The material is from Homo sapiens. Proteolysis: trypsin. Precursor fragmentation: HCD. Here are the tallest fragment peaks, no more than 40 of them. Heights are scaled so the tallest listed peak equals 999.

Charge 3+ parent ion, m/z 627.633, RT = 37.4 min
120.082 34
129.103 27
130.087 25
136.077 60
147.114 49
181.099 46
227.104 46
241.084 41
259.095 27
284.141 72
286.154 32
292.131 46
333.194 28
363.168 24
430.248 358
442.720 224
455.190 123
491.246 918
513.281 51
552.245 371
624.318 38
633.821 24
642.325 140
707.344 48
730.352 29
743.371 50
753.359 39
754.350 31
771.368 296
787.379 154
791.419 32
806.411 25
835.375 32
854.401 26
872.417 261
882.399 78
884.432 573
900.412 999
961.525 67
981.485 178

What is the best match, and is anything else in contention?
1. ERLNEEEPPGGQDPWK (prob. 99%)

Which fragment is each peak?
b7+ = 900.412; y9++ = 491.246; y8+ = 884.432; int(PPGGQD) = 552.245; y3+ = 430.248; b6+ = 771.368; a7+ = 872.417; y8++ = 442.720; y9+ = 981.485; y7+ = 787.379; b5+ = 642.325; int(PGGQD) = 455.190; b7-H2O+ = 882.399; int(PW) = 284.141; b4+ = 513.281; a6+ = 743.371; y1+ = 147.114; int(EP) = 227.104; int(EE-H2O) = 241.084; b6-H2O+ = 753.359; b5-H2O+ = 624.318; b2+ = 286.154; y6+ = 730.352; y2+ = 333.194; int(EE) = 259.095; y1-H2O+ = 129.103; y1-NH3+ = 130.087